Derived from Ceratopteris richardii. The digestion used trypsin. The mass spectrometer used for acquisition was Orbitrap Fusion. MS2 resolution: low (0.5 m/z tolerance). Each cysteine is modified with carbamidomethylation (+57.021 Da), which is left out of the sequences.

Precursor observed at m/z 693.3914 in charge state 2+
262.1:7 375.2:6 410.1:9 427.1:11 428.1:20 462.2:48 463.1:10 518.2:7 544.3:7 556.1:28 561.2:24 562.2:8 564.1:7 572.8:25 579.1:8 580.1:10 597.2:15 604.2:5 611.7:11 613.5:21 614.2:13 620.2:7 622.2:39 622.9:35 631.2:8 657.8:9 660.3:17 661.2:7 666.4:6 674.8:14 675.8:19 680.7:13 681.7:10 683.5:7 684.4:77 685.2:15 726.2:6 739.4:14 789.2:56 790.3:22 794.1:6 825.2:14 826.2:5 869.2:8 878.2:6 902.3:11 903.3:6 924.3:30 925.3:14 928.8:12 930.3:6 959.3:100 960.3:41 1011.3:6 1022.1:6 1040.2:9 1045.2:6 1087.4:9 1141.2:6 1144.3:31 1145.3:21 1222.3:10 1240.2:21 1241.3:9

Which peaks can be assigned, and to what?
262.1 y2 +SR | 375.2 y3 +L | 462.2 y4 +S | 561.2 y5 +V | 660.3 y6 +V | 789.2 y7 +E | 902.3 y8 +I | 959.3 y9 +G | 1087.4 y10 +Q | 544.3 y10++ | 1144.3 y11 +G | 572.8 y11++ | 622.2 y12++ +V | 657.8 y13++ +A | 427.1 b5 | 597.2 b7 +GI | 726.2 b8 +E | 825.2 b9 +V | 924.3 b10 +V | 1011.3 b11 +S | 410.1 b5-NH3 | 579.1 b7-H2O | 580.1 b7-NH3 | 684.4 p-H2O++ | 463.1 y4 iso1 | 562.2 y5 iso1 | 661.2 y6 iso1 | 790.3 y7 iso1 | 826.2 b9 iso1 | 903.3 y8 iso1 | 925.3 b10 iso1 | 960.3 y9 iso1 | 1145.3 y11 iso1

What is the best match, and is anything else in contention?
1) AAVGQGIEVVSLSR (prob. 0.99)